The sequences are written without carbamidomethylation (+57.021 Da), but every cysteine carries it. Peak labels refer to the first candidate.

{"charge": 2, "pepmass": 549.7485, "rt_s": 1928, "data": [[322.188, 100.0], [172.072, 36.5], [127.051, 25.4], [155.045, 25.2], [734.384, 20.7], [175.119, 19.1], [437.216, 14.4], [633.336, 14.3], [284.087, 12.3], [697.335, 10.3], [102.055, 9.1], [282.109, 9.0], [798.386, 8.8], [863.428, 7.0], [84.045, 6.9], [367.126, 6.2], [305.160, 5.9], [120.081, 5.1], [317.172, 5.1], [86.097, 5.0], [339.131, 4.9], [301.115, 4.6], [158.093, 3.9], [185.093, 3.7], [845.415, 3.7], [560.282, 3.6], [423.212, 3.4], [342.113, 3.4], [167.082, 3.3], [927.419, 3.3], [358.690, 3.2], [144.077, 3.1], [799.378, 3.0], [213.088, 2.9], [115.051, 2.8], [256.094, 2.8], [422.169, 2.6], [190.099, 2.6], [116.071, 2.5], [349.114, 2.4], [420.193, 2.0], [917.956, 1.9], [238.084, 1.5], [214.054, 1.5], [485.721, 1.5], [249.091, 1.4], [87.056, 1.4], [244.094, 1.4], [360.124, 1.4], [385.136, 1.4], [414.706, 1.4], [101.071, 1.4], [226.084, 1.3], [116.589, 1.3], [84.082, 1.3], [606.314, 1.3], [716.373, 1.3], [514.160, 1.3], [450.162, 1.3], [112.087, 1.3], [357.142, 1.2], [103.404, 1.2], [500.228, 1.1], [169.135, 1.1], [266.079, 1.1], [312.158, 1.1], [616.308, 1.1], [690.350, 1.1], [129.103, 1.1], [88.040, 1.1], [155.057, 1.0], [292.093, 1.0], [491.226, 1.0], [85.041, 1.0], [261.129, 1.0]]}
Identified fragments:
y1 175.119
y2 322.188
y3 437.216
y5 697.335
y6 798.386
y7 927.419
b2 172.072
b3 301.115
y1-NH3 158.093
y2-NH3 305.160
y5-CH4SO 633.336
y6-CH4SO 734.384
y7-CH4SO 863.428
b2-NH3 155.045
b3-NH3 284.087
b4-NH3 385.136
a2 144.077
int. NE-H2O 226.084
int. NE 244.094
int. TM[+15.9949] 249.091
int. M[+15.9949]L 261.129
E-H2O immonium 84.045
L/I immonium 86.097
N immonium 87.056
D immonium 88.040
E immonium 102.055
R-NH3 immonium 112.087
F immonium 120.081
Candidates, best first: {"GNETM[+15.9949]LDFR": 0.99}
Mods: oxidation on M5; Precursor mass error: +1.2 ppm; Protein match: Transcription initiation factor TFIID subunit 5 (TAF5, Q15542); Organism: Homo sapiens; Neutral mass: 1097.482 Da; Stretches of unproven order: G1-N2, M5-L6

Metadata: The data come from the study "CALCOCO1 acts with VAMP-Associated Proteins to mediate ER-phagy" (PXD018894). The specimen is from Homo sapiens. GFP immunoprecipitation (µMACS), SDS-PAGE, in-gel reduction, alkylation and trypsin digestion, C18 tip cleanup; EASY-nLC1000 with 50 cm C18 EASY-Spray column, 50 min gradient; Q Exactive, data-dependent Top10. Enzymatic digestion was performed using trypsin. Note that the data were acquired on Q Exactive with HCD fragmentation.